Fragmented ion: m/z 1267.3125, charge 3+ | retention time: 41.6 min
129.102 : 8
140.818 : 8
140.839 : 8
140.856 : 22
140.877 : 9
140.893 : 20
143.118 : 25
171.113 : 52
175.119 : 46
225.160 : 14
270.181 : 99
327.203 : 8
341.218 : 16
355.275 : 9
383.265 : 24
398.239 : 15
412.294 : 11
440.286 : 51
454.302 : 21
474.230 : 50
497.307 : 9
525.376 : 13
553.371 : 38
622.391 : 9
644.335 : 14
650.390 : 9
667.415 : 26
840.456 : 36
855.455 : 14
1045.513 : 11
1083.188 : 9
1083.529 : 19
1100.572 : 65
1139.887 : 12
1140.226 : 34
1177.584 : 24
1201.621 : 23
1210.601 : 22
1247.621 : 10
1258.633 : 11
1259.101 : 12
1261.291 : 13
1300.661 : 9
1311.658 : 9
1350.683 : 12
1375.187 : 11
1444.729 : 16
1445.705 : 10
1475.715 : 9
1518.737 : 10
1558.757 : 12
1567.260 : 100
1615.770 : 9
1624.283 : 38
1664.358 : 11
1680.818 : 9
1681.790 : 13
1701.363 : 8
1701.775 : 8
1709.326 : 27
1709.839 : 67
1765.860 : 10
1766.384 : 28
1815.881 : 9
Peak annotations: 175.119 = y(1) +R; 474.230 = y(4) +PSD; 644.335 = y(6) +GI; 840.456 = y(8) +PV; 1100.572 = y(10) +PY; 1201.621 = y(11) +T; 1444.729 = y(13) +GW; 1518.737 = y(27)^2+; 1567.260 = y(28)^2+ +P; 1624.283 = y(29)^2+ +N; 1680.818 = y(30)^2+ +L; 1709.326 = y(31)^2+ +G; 1765.860 = y(32)^2+ +L; 1177.584 = y(32)^3+; 1210.601 = y(33)^3+ +V; 171.113 = b(2) +AV; 270.181 = b(3) +V; 383.265 = b(4) +L; 440.286 = b(5) +G; 553.371 = b(6) +L; 667.415 = b(7) +N; 855.455 = b(16)^2+; 1350.683 = b(25)^2+; 1709.839 = y(16)-H2O; 1615.770 = y(29)-NH3^2+; 650.390 = b(7)-NH3; 143.118 = a(2); 412.294 = a(5); 525.376 = a(6); 398.239 = int LGLN
Likeliest peptide: AVVLGLNPSAEKQMRDYLSGPEGWTPYPVGIPSDR
ID confidence: 90%
Modifications: none
Share of listed intensity explained: 69%
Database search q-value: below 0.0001
Source protein: Redoxin domain protein (Amuc_0260, B2UMF4)
Order not shown by the fragments: A1-V2, S9-D16, Y17-E22, G23-W24, P26-Y27, P28-V29, G30-I31, P32-D34

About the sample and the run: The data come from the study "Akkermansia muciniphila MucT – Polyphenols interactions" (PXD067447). The sample was obtained from Akkermansia muciniphila ATCC BAA-835. Conditions of this sample: strain: MucT (ATCC BAA-835); material: cells; medium: basal medium; treatment: vehicle control; time: 21 h. Proteins were proteolysed with trypsin. Fragmentation by HCD; spectra measured on Orbitrap Exploris 480.